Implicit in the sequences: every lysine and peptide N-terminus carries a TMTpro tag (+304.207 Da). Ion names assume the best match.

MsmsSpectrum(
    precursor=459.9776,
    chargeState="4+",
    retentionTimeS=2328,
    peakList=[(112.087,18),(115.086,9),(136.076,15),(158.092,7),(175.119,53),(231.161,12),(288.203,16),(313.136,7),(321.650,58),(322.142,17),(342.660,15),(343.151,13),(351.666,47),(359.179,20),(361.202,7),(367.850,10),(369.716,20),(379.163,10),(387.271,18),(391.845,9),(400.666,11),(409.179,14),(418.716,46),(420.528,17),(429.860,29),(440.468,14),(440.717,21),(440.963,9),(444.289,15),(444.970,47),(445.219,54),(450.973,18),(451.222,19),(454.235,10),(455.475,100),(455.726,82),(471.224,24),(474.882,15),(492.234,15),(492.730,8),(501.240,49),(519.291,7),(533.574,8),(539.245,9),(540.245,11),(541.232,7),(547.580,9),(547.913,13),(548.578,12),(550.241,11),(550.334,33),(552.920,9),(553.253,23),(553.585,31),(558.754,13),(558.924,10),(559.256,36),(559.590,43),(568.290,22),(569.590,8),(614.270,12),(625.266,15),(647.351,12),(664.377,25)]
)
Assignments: y1 +R (175.12), y2 +I (288.20), y3 +V (387.27), y4 +Y (550.33), y5 +N (664.38), y6^2+ +D(ca) (409.18), y8^2+ +AL (501.24), y9^2+ +D (558.75), b1^2+ +R (231.16), b3^2+ +ME (361.20), b4^2+ +D (418.72), b5^2+ +A (454.24), y1-17 (158.09), y5-17 (647.35), y6-17^2+ (400.67), y8-18^2+ (492.23), y8-17^2+ (492.73), y9-17^2+ (550.24), y10-18^2+ (614.27), p-18^4+ (455.48), p-17^4+ (455.73), immonium R-17 (112.09), immonium Y (136.08)
What it could be:
  RMEDALDNYVIR with a calcium ion in place of two protons (+37.947 Da) (unlocalised) - highly likely
Observed mass: 1835.881 Da

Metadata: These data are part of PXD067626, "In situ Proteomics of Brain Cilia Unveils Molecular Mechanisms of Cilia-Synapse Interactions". Source species: Mus musculus. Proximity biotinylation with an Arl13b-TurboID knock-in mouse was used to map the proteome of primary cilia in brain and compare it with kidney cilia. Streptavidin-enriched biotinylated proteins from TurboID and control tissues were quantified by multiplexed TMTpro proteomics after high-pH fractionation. Sample details: extract: streptavidin-enriched biotinylated proteins; fraction: fraction 4. Protease: trypsin. Fragmentation was carried out by HCD.